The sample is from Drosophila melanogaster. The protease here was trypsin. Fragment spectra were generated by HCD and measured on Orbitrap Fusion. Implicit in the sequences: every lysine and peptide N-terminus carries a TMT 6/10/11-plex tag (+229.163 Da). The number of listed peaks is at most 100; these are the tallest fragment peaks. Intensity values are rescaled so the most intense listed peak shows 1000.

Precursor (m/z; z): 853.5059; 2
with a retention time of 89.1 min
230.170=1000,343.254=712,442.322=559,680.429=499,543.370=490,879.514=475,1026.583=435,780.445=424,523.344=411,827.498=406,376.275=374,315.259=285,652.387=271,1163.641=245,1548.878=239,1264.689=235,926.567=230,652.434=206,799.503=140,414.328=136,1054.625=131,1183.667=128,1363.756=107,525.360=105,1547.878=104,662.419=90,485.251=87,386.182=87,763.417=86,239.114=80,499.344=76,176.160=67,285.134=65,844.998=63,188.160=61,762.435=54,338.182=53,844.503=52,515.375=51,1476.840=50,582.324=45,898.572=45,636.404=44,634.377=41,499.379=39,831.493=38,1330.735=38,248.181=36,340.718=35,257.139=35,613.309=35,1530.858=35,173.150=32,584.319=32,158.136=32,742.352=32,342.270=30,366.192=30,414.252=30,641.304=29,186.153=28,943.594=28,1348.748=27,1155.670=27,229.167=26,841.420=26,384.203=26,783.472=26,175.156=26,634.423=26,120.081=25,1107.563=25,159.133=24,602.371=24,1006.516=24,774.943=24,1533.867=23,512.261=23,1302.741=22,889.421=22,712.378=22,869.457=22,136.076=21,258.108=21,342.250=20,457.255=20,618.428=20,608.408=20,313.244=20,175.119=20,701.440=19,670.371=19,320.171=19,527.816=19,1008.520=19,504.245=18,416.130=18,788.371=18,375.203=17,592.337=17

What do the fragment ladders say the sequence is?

Converting the precursor at m/z 853.5059 (2+) to neutral mass gives 1704.997 Da.

y ions in order from the C-terminus, measured from water plus a proton (19.018):
y1 376.275: +357.257 = K(+229.16)
y2 523.344: +147.069 = F
y3 652.387: +129.043 = E
y4 780.445: +128.058 = Q
y5 879.514: +99.069 = V
y6 1026.583: +147.069 = F
y7 1163.641: +137.058 = H
y8 1264.689: +101.048 = T
y9 1363.756: +99.067 = V
Difference between MH+ and the last y ion: 342.25 = L/I with the terminal +229.16

Start at 1.007 (a proton) and follow the b series from the N-terminus:
b1 343.254: +342.247 = L/I with the terminal +229.16
b2 442.322: +99.068 = V
b3 543.370: +101.048 = T
b4 680.429: +137.059 = H
b5 827.498: +147.069 = F
b6 926.567: +99.069 = V
b7 1054.625: +128.058 = Q
b8 1183.667: +129.042 = E
b9 1330.735: +147.068 = F
What remains between the final b ion and the whole peptide (MH+, less water)? 357.26 = K(+229.16)

The matching peptide is LVTHFVQEFK; 1704.997 Da is its calculated mass. Caveat: nothing in these steps tells L from I.

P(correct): 99%
Peak assignments:
y1 +K	376.275
y2 +F	523.344
y3 +E	652.387
y4 +Q	780.445
y5 +V	879.514
y6 +F	1026.583
y7 +H	1163.641
y7^2+	582.324
y8 +T	1264.689
y9 +V	1363.756
b1 +L	343.254
b2 +V	442.322
b3 +T	543.370
b4 +H	680.429
b5 +F	827.498
b5^2+	414.252
b6 +V	926.567
b7 +Q	1054.625
b7^2+	527.816
b8 +E	1183.667
b8^2+	592.337
b9 +F	1330.735
y3-H2O	634.377
y4-H2O	762.435
y4-NH3	763.417
b3-H2O	525.360
b4-H2O	662.419
a1	315.259
a2	414.328
a3	515.375
a4	652.434
a5	799.503
a6	898.572
a8	1155.670
a9	1302.741
precursor-H2O^2+	844.503
precursor-NH3^2+	844.998
int TH	239.114
int HF-CO	257.139
int QE	258.108
int HF	285.134
int VTH-H2O	320.171
int VTH	338.182
int FVQ	375.203
int HFV	384.203
int THF	386.182
int VTHF	485.251
int FVQE	504.245
int HFVQ	512.261
immonium F	120.081
cleaved tag	230.170